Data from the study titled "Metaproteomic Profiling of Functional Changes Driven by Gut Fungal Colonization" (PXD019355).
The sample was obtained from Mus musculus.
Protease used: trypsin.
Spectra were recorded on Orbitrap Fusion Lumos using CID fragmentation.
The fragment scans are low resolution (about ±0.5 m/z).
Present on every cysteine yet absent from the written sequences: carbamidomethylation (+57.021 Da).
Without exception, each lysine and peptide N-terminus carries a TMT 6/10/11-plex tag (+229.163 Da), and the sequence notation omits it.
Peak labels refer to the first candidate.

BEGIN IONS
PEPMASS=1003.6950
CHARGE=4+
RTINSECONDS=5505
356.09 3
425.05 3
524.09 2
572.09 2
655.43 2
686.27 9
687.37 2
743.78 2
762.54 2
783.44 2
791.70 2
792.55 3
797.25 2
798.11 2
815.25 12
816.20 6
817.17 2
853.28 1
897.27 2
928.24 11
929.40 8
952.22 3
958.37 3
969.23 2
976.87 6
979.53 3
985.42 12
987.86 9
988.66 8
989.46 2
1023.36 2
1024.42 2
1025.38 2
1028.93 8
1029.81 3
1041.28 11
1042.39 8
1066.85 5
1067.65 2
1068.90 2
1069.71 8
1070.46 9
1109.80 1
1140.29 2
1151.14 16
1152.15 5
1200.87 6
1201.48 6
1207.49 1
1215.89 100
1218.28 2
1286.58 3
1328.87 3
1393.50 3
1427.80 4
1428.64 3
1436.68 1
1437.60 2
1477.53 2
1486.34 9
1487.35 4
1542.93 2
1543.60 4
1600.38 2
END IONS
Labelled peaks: 572.09 [y4]; 686.27 [y5]; 687.37 [y5 iso1]; 791.70 [y13^2+]; 798.11 [y6-17]; 815.25 [y6]; 816.20 [y6 iso1]; 928.24 [y7]; 987.86 [b15^2+]; 1024.42 [y8-17]; 1025.38 [y8-17 iso1]; 1041.28 [y8]; 1042.39 [y8 iso1]; 1068.90 [y17^2+]; 1069.71 [b16^2+]; 1151.14 [b17^2+]; 1215.89 [b18^2+]; 1486.34 [b23^2+]; 1542.93 [b24^2+]
Proposed peptide: ACVPIEQCGCYHNGVYYEPEESVLIENCQQH
Assignment confidence: 99%
Modifications: only the fixed ones
Theoretical neutral mass: 4010.7535 Da
Protein: Mucin-2 (Fcgbp, E9Q9C6)
Residues: 1158-1188
Precursor neutral mass: 4010.751 Da
Residues whose order the peaks leave open: A1-G14, P19-V23, C28-H31